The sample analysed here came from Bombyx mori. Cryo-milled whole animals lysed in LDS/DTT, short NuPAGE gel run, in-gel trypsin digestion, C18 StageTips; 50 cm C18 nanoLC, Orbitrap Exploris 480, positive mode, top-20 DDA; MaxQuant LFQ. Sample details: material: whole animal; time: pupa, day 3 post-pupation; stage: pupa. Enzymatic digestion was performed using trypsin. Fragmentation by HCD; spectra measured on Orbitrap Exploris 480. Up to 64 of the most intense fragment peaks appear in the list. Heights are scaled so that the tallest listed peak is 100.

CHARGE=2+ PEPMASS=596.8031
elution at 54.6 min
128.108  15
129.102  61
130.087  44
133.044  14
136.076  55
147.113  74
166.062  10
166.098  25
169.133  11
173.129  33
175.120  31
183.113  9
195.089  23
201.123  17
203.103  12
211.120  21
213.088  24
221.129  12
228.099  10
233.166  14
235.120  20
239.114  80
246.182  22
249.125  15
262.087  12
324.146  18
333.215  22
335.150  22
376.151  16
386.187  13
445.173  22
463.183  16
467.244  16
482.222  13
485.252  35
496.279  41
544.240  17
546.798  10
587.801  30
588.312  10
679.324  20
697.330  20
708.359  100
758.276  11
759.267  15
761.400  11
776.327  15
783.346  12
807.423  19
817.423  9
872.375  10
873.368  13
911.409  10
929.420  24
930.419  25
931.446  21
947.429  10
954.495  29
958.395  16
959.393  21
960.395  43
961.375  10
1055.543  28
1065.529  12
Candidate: HTFVPDYSVK, probability 99%
Calculated mass: 1191.5924 Da | Bonds covered: 8 of 9 | Measured neutral mass: 1191.592 Da | Stretches of unproven order: P5-D6
Annotation:
m/z 129.10: y1-H2O
m/z 130.09: y1-NH3
m/z 136.08: imm(Y)
m/z 147.11: y1
m/z 211.12: a2
m/z 213.09: internal-PD
m/z 221.13: internal-TF-CO
m/z 239.11: b2
m/z 246.18: y2
m/z 249.13: internal-TF
m/z 333.22: y3
m/z 376.15: internal-PDY
m/z 386.19: b3
m/z 463.18: internal-PDYS
m/z 467.24: b4-H2O
m/z 485.25: b4
m/z 496.28: y4
m/z 587.80: parent-H2O++
m/z 679.32: b6-H2O
m/z 697.33: b6
m/z 708.36: y6
m/z 807.42: y7
m/z 929.42: b8-H2O
m/z 930.42: b8-H2O M+1
m/z 947.43: b8
m/z 954.50: y8
m/z 1055.54: y9